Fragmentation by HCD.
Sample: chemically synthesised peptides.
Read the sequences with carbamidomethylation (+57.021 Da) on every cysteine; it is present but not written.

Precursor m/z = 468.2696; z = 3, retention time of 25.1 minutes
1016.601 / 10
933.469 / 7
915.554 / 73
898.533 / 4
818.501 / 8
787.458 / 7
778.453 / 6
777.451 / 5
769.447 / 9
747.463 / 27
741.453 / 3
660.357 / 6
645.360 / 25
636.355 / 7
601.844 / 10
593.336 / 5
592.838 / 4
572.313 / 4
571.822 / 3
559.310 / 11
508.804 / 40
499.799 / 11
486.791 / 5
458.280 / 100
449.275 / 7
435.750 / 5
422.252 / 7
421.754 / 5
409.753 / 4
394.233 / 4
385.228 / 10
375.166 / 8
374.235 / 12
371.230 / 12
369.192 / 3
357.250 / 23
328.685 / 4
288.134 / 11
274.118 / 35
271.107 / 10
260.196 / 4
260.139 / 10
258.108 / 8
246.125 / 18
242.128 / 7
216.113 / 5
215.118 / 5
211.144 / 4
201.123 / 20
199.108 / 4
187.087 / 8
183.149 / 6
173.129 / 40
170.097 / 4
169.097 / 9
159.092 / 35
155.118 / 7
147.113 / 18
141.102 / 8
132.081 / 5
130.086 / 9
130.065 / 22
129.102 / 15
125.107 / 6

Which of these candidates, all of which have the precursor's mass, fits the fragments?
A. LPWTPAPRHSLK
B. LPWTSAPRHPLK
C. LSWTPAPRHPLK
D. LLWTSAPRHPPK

C - LSWTPAPRHPLK. Counting the matched b and y ions gives 5 for A, 10 for B, 14 for C and 2 for D.

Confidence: 0.99
Interpreted peaks:
147.113 y1
260.196 y2
357.250 y3
747.463 y6
374.235 y6²⁺
818.501 y7
409.753 y7²⁺
915.554 y8
458.280 y8²⁺
1016.601 y9
508.804 y9²⁺
601.844 y10²⁺
645.360 y11²⁺
201.123 b2
129.102 y1-H2O
130.086 y1-NH3
898.533 y8-NH3
499.799 y9-H2O²⁺
592.838 y10-H2O²⁺
593.336 y10-NH3²⁺
636.355 y11-H2O²⁺
369.192 b3-H2O
173.129 a2
141.102 internal-PA-CO
169.097 internal-PA
183.149 internal-PL-CO
199.108 internal-TP
211.144 internal-PL
246.125 internal-SW-CO
260.139 internal-WT-CO
274.118 internal-SW
288.134 internal-WT
375.166 internal-SWT
422.252 internal-PAPR
559.310 internal-PAPRH
159.092 immonium W